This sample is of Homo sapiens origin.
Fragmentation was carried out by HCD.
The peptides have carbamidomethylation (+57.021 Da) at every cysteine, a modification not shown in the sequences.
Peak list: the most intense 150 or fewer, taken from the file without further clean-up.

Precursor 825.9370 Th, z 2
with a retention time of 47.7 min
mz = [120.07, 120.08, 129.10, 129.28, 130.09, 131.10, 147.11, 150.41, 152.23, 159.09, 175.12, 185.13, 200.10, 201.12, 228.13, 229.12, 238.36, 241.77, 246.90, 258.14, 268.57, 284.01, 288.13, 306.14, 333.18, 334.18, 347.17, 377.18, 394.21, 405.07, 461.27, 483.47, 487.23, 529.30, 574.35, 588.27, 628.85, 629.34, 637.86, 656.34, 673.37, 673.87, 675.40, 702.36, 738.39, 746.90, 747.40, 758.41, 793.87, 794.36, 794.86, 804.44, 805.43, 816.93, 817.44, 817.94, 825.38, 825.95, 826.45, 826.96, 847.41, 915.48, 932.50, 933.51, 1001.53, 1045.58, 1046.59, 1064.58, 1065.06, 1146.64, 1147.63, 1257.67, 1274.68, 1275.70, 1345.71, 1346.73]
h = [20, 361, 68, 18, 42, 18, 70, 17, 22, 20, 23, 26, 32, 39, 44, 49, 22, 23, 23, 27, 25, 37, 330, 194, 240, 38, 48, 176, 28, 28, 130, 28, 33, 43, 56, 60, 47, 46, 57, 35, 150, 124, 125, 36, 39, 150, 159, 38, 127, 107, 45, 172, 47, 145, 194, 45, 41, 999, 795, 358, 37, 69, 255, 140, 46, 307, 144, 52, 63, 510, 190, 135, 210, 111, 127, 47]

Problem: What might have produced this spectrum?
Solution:
* ASFAQTLQETLKGEK - confident

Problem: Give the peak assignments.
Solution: 120.08 is immonium F | 129.10 is y1-H2O | 130.09 is y1-NH3 | 147.11 is y1 | 200.10 is AQ internal | 258.14 is y2-H2O | 288.13 is b3-H2O | 306.14 is b3 | 333.18 is y3 | 334.18 is y3 M+1 | 347.17 is FAQ internal | 377.18 is b4 | 394.21 is y7-NH3²⁺ | 461.27 is y4 | 487.23 is b5-H2O | 574.35 is y5 | 588.27 is b6-H2O | 628.85 is y11-H2O²⁺ | 629.34 is y11-NH3²⁺ | 637.86 is y11²⁺ | 673.37 is y12²⁺ | 673.87 is y12²⁺ M+1 | 675.40 is y6 | 702.36 is b7-NH3 | 738.39 is y13-NH3²⁺ | 746.90 is y13²⁺ | 747.40 is y13²⁺ M+1 | 804.44 is y7 | 816.93 is precursor-H2O²⁺ | 817.44 is precursor-NH3²⁺ | 817.94 is precursor-NH3²⁺ M+1 | 847.41 is b8 | 915.48 is y8-NH3 | 932.50 is y8 | 933.51 is y8 M+1 | 1045.58 is y9 | 1046.59 is y9 M+1 | 1146.64 is y10 | 1147.63 is y10 M+1 | 1257.67 is y11-NH3 | 1274.68 is y11 | 1345.71 is y12

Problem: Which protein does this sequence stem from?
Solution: Endonuclease/exonuclease/phosphatase family domain-containing protein 1 (EEPD1, Q7L9B9), residues 427 to 441.

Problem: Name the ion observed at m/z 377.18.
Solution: m/z 377.18 is due to b4, that is, the first 4 residues (ASFA), charge 1+.